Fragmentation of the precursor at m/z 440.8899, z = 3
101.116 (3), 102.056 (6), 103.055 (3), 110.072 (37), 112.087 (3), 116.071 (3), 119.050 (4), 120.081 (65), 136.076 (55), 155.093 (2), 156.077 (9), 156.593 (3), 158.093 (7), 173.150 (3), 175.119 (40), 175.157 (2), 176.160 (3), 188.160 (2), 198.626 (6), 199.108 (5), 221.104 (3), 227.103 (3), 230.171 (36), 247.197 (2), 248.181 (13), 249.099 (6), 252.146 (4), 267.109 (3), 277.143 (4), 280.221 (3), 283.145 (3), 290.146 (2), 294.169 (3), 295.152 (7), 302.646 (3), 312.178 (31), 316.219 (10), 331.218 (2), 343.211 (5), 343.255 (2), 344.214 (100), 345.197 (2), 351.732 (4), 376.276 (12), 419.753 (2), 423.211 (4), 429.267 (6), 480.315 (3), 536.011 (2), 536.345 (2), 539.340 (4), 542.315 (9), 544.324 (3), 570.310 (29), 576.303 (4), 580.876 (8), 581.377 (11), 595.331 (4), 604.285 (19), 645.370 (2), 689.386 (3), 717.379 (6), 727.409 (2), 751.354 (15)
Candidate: (+229.16)-NPEFYEHR
P(correct): 0.95
PTMs: a TMT 6/10/11-plex tag on the N-terminus; Monoisotopic mass: 1319.6461 Da; Mass error: +1.3 ppm; Matched intensity: 76%; Bonds covered: 5 of 7; Source protein: 3'-phosphoadenosine 5'-phosphosulfate synthase 1 (PAPSS1, A0A669C842); Location: 340-347; Taxon: Oreochromis niloticus; Order not shown by the fragments: P2-E3, Y5-E6
Peak identities:
y1 175.12
y2 312.18
y2^2 156.59
y4 604.29
y4^2 302.65
y5 751.35
b1 344.21
b3 570.31
b4 717.38
y1-17 158.09
y2-18 294.17
y2-17 295.15
y3-18 423.21
a1 316.22
a3 542.32
a4 689.39
int(PE-28) 199.11
int(PE) 227.10
int(EH-18) 249.10
int(EH) 267.11
immonium E 102.06
immonium H 110.07
immonium R-17 112.09
immonium F 120.08
immonium Y 136.08
tag ion 230.17

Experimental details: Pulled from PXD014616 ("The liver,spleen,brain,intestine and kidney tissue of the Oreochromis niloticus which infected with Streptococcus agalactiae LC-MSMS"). The sample comes from Oreochromis niloticus niloticus. Sample conditions: fraction: 5. Protein cleavage by trypsin. Note that the data were acquired on Q Exactive with HCD fragmentation.